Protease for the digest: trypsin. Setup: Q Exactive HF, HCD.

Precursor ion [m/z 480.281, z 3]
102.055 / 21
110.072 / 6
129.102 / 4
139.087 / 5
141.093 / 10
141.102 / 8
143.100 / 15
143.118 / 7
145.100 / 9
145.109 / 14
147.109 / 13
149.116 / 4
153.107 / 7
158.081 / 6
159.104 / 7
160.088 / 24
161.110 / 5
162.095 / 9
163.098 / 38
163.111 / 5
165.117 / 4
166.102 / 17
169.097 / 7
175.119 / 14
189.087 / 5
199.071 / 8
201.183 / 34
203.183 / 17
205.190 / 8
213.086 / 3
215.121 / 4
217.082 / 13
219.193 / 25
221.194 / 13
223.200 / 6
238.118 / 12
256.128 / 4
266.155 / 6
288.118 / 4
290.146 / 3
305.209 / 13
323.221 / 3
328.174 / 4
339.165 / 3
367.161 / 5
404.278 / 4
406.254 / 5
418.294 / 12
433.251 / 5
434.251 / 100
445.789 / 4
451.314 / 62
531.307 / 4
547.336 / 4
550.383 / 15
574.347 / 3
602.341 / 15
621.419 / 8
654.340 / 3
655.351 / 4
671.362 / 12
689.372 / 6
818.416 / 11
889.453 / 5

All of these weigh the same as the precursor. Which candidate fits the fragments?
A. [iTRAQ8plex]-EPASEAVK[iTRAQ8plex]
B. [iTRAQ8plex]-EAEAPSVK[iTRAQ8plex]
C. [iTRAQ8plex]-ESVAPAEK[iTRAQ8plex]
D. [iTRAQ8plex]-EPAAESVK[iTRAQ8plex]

Answer: A
For the b and y ions, the match counts are 9 for A, 4 for B, 2 for C and 6 for D.

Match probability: 99%
Fragment ions: 102.055 is E immonium | 238.118 is int PAS-H2O | 256.128 is int PAS | 288.118 is int ASE | 305.209 is intact tag | 406.254 is a1 | 434.251 is b1 | 451.314 is y1 | 531.307 is b2 | 550.383 is y2 | 574.347 is a3 | 602.341 is b3 | 621.419 is y3 | 671.362 is b4-H2O | 689.372 is b4 | 818.416 is b5 | 889.453 is b6